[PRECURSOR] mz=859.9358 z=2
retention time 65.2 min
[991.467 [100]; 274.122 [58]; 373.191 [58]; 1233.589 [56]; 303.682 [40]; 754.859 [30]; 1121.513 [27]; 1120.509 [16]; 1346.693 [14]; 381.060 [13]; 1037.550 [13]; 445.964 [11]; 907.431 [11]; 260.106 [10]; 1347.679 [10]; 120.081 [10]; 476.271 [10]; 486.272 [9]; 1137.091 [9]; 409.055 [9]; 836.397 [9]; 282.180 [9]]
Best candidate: LC[Carbamidomethyl]VILEPMQELMSR 90%
Mods: carbamidomethylation on C2
Calculated mass: 1717.8565 Da
Matched intensity: 61%
Bond coverage: 5 of 13
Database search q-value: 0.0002
Order not shown by the fragments: L1-C2, P7-R14
Annotation: {"y8": 991.467, "y9": 1120.509, "y10": 1233.589, "y11": 1346.693, "b2": 274.122, "b3": 373.191, "b4": 486.272, "internal-C[Carbamidomethyl]V": 260.106}

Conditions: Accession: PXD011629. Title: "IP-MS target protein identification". Conditions of this sample: material: SDS-PAGE gel band of immunoprecipitate; treatment: immunoprecipitation with monoclonal antibody; extract: antibody pull-down, in-gel digest. The protease used was trypsin. Peptides were fragmented with HCD.